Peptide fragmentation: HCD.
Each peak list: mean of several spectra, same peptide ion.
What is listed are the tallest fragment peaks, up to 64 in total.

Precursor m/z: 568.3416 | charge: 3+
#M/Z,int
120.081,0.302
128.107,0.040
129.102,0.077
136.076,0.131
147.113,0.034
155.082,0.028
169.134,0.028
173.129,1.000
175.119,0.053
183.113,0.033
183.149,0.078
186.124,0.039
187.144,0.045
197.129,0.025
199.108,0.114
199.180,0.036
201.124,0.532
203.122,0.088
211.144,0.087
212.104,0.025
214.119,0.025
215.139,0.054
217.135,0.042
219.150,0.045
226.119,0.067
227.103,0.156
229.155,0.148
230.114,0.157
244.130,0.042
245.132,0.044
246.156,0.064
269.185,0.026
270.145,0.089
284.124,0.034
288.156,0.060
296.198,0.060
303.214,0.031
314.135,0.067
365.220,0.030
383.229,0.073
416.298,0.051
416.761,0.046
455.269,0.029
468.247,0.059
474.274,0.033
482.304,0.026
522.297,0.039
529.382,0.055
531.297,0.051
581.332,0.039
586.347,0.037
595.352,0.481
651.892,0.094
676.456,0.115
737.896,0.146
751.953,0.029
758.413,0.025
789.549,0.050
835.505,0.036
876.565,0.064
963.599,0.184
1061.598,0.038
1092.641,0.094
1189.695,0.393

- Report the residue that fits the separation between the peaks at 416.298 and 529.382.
  Subtraction gives 113.084, which matches the residue mass of leucine or isoleucine (L/I) (113.084).

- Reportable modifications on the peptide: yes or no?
  None to report.

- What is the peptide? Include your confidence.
  SLSLLPESSLFILRK, 99%

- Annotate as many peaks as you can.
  [(173.129, "a2"), (201.124, "b2"), (595.352, "y10^2"), (1189.695, "y10"), (120.081, "imm. F"), (963.599, "y8"), (227.103, "PE internal"), (676.456, "y5"), (199.108, "PE-28 internal"), (651.892, "y11^2"), (1092.641, "y9"), (270.145, "b3-18"), (211.144, "LP internal"), (183.149, "LP-28 internal"), (129.102, "y1-18"), (383.229, "b4-18"), (314.135, "PES internal"), (876.565, "y7"), (288.156, "b3"), (529.382, "y4"), (416.298, "y3"), (586.347, "y10-18^2"), (147.113, "y1"), (183.113, "b2-18"), (303.214, "y2"), (751.953, "y13^2"), (482.304, "y8^2")]

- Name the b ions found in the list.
  b2 and b3.

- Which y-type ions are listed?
  y1, y2, y3, y4, y5, y7, y8, y9, y10, y11 and y13.

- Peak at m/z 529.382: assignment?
  The signal at m/z 529.382 is annotated y4: the last 4 residues (ILRK), charge 1+.